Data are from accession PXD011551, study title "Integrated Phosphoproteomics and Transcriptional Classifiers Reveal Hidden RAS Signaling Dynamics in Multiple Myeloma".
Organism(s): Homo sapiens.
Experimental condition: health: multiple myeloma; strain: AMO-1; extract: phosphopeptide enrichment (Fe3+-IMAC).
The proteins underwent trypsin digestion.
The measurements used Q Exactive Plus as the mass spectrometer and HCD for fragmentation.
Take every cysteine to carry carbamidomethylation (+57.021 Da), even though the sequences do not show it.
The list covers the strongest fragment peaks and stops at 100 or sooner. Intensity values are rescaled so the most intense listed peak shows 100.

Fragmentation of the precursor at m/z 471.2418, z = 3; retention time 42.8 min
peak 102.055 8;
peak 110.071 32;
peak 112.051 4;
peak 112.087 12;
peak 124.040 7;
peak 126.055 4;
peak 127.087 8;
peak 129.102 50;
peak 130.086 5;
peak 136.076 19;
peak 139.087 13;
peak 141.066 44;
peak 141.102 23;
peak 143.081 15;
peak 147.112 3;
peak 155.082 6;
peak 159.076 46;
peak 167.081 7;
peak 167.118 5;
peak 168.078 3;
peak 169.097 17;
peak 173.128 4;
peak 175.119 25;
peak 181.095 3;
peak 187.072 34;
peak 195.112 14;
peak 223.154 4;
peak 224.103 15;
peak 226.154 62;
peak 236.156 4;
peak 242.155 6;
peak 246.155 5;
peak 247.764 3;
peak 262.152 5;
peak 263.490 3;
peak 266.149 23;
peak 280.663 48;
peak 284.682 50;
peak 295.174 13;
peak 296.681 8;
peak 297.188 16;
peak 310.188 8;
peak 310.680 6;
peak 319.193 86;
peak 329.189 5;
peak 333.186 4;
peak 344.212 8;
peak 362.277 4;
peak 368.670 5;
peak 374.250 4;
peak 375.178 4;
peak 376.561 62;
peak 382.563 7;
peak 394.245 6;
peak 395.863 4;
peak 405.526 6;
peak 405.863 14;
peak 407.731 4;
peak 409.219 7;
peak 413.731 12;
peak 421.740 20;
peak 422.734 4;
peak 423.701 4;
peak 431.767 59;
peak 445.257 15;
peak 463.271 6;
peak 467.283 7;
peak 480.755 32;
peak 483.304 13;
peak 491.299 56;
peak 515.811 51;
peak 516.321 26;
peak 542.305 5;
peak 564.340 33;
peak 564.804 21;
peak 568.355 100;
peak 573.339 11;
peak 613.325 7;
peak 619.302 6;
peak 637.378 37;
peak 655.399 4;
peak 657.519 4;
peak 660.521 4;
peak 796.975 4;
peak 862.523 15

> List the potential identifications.
GEPPAPKS[Phospho]PPKAR
Est. probability: 99%

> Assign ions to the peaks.
immonium E 102.055; immonium R-NH3 112.087; int(PA-CO) 141.102; a2+ 159.076; int(PP-CO) 167.118; int(PA) 169.097; y1+ 175.119; b2+ 187.072; int(PP) 195.112; int(PK) 226.154; y4++ 236.156; y2+ 246.155; int(PPA) 266.149; y5++ 284.682; y6-H3PO4++ 319.193; y3+ 374.250; int(PAPK) 394.245; y11+++ 409.219; y8-H3PO4++ 431.767; y9-H3PO4++ 467.283; y8++ 480.755; int(PPAPK) 491.299; y10-H3PO4++ 515.811; y11-H3PO4++ 564.340; y10++ 564.804; y5+ 568.355; y11++ 613.325; b12++ 619.302; y6-H3PO4+ 637.378; y8-H3PO4+ 862.523